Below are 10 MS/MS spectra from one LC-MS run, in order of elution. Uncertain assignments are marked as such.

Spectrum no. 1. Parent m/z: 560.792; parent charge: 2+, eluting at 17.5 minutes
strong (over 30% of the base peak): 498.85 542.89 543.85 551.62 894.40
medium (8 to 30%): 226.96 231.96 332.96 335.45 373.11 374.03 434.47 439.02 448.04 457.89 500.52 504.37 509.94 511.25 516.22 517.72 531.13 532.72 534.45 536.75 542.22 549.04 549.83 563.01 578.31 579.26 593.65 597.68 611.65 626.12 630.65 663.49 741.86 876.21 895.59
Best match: IIGC(pam)GTATTGR
Posterior probability: 99%
Alternatives: none
Modifications: propionamide on C4 | Backbone bonds with an ion: 5 of 10 | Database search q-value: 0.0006 | Source protein: Aldehyde ferredoxin oxidoreductase C-terminal domain-containing protein (Defa_04250, A0ABQ0E5E6) | Order not shown by the fragments: G3-C4, G5-T8, G10-R11
Matched peaks:
- 226.96: b2
- 231.96: y2
- 332.96: y3
- 504.37: y10++
- 551.62: precursor-H2O++
- 663.49: y7
- 894.40: y9
- 895.59: y9 isotope

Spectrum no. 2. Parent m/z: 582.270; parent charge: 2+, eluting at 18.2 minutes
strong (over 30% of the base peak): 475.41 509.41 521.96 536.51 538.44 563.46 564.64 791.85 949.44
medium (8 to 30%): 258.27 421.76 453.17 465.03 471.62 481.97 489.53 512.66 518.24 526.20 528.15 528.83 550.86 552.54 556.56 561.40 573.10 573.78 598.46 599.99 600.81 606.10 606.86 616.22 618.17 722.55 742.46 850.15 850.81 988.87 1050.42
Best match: ITVEDC(pam)QER
Posterior probability: 98%
Alternatives: none
Modifications: propionamide on C6 | Backbone bonds with an ion: 4 of 8 | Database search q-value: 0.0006 | Source protein: DNA-directed RNA polymerase subunit omega (rpoZ, A0ABQ0E4G4) | Order not shown by the fragments: E4-D5, C6-R9
Matched peaks:
- 475.41: y7++
- 573.10: precursor-H2O++
- 606.10: y4
- 850.15: y6
- 949.44: y7
- 1050.42: y8

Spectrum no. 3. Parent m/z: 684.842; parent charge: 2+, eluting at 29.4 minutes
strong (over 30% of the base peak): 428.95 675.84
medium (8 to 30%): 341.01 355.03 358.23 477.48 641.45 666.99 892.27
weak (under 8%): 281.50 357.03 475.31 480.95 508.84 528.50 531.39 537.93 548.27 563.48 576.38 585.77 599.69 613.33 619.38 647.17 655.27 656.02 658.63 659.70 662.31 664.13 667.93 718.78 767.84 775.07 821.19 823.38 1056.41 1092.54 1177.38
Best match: IYSETLNASQSR
Posterior probability: 90%
Alternatives: none
Modifications: none | Backbone bonds with an ion: 4 of 11 | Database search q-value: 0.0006 | Source protein: Lipoprotein (Defa_27980, A0ABQ0ECJ4) | Order not shown by the fragments: I1-Y2, S3-L6, S9-R12
Matched peaks:
- 475.31: b4-H2O
- 477.48: y4
- 531.39: y5-NH3
- 548.27: y5
- 576.38: b5-H2O
- 662.31: y6
- 675.84: precursor-H2O++
- 892.27: b8
- 1092.54: y10

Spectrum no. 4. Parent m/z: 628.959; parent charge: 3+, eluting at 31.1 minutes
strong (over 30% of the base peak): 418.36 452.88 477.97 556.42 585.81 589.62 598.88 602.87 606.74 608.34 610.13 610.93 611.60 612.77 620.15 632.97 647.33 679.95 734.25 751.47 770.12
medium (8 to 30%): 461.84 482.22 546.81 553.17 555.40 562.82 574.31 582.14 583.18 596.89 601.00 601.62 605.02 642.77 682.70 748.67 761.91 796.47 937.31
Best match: ADSASSHGSPLGEDGVAATR
Posterior probability: 60%
Alternatives: something else 40%
Matched peaks:
- 418.36: y4
- 574.31: y6
- 598.88: b13++
- 734.25: b16++
- 770.12: b17++
- 796.47: b18-H2O++

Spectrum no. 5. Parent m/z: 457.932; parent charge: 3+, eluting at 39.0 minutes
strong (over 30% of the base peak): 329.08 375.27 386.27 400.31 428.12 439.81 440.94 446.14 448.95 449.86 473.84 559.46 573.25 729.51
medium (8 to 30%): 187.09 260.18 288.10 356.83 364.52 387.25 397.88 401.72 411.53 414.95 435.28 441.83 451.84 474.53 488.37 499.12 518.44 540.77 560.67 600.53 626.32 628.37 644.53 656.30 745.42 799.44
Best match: KQLTEAGAVVEVK
Posterior probability: 90%
Alternatives: none
Modifications: none | Backbone bonds with an ion: 3 of 12 | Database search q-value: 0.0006 | Source protein: Large ribosomal subunit protein bL12 (rplL, A0ABQ0E6H2) | Order not shown by the fragments: K1-G7, E11-K13
Matched peaks:
- 364.52: b7++
- 375.27: y3
- 400.31: b8++
- 499.12: b10++
- 573.25: y5
- 644.53: y6
- 799.44: b8

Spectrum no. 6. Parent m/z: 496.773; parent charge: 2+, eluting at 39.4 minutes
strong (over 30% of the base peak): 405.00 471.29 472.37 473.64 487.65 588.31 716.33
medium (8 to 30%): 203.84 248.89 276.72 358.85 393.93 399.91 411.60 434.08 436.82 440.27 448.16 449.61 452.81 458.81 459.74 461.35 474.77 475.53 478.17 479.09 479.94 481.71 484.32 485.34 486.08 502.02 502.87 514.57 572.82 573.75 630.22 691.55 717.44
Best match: LYQLEAAGK
Posterior probability: 98%
Alternatives: none
Modifications: none | Backbone bonds with an ion: 4 of 8 | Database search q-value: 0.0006 | Source protein: Adenosylhomocysteinase (ahcY, A0ABQ0EBP6) | Order not shown by the fragments: L4-A7, G8-K9
Matched peaks:
- 203.84: y2
- 358.85: y7++
- 405.00: b3
- 440.27: y8++
- 487.65: precursor-H2O++
- 588.31: y6
- 630.22: b5-NH3
- 716.33: y7
- 717.44: y7 isotope

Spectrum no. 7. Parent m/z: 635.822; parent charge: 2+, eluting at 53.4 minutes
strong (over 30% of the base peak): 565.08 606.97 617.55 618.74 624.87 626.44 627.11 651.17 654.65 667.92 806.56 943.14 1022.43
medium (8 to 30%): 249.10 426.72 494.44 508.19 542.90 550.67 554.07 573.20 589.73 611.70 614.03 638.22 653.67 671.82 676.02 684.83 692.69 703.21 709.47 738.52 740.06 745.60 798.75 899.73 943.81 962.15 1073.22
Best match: TM(ox)TDAAVAAIYK
Posterior probability: 90%
Alternatives: none
Modifications: oxidation on M2 | Backbone bonds with an ion: 5 of 11 | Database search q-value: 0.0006 | Source protein: Iron-containing alcohol dehydrogenase (Defa_02480, A0ABQ0E565) | Order not shown by the fragments: T1-M2, T3-D4, A9-K12
Matched peaks:
- 249.10: b2
- 494.44: y4
- 508.19: a5
- 565.08: y5
- 606.97: b6
- 627.11: precursor-H2O++
- 806.56: y8
- 1022.43: y10

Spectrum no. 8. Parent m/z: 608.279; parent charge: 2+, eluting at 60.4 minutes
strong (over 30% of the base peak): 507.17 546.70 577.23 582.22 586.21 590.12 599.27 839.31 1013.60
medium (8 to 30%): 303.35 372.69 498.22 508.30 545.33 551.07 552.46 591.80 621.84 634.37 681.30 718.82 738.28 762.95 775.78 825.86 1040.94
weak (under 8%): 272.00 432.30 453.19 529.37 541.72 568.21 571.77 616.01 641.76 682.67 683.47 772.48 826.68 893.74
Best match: TTC(pam)TGVEMFR
Posterior probability: 99%
Alternatives: none
Modifications: propionamide on C3 | Backbone bonds with an ion: 6 of 9 | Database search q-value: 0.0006 | Source protein: Elongation factor Tu (tuf, A0ABQ0E6E8) | Order not shown by the fragments: M8-R10
Matched peaks:
- 453.19: y3
- 498.22: y8-H2O++
- 507.17: y8++
- 582.22: y4
- 599.27: precursor-H2O++
- 634.37: b6
- 681.30: y5
- 738.28: y6
- 839.31: y7
- 1013.60: y8

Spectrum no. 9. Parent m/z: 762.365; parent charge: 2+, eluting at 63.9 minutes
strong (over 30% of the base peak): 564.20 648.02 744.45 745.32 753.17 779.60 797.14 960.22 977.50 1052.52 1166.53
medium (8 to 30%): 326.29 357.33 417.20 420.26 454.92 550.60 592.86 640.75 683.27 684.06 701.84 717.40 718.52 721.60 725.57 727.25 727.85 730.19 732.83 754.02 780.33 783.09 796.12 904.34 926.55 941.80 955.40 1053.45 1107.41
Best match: GTAQNPDIYFQNR
Posterior probability: 99%
Alternatives: none
Modifications: none | Backbone bonds with an ion: 8 of 12 | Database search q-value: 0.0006 | Source protein: Pyruvate:ferredoxin oxidoreductase (nifJ, A0ABQ0EAY1) | Order not shown by the fragments: G1-T2, D7-I8, Q11-R13
Matched peaks:
- 417.20: y3
- 454.92: b5-NH3
- 564.20: y4
- 648.02: y10++
- 683.27: y11++
- 727.25: y5
- 753.17: precursor-H2O++
- 780.33: b8-NH3
- 797.14: b8
- 955.40: y7
- 960.22: b9
- 1052.52: y8
- 1053.45: y8 isotope
- 1107.41: b10
- 1166.53: y9

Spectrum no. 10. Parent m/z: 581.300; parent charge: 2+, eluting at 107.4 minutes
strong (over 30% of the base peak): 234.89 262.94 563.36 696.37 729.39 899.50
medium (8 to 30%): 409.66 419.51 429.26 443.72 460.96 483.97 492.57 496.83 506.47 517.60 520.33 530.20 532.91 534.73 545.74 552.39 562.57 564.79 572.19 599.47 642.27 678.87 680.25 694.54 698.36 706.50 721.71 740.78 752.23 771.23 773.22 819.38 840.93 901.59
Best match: VYFFDTTLR
Posterior probability: 90%
Alternatives: none
Modifications: none | Backbone bonds with an ion: 3 of 8 | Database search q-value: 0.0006 | Source protein: 2-isopropylmalate synthase (leuA, A0ABQ0EAV5) | Order not shown by the fragments: V1-Y2, F4-T6, T7-R9
Matched peaks:
- 234.89: a2
- 262.94: b2
- 572.19: precursor-H2O++
- 752.23: y6
- 773.22: b6
- 899.50: y7

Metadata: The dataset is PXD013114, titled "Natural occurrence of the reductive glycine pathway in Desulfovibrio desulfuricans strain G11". The sample was taken from Desulfovibrio falkowii. Tests whether Desulfovibrio desulfuricans strain G11 fixes CO2 through the reductive glycine pathway. Label-free proteomes of cells grown autotrophically (H2/CO2/sulphate) were compared with cells grown heterotrophically with added acetate (acetate/H2/CO2/sulphate), in biological replicates; only two heterotrophic runs are in this set. Conditions of this sample: strain: G11 (DSM 7057); material: cells; medium: heterotrophic (acetate/H2/CO2/sulphate); time: late exponential phase. Digestion was done with trypsin. Spectra from LTQ Orbitrap, fragmentation method CID. The fragment scans are low resolution (about ±0.5 m/z).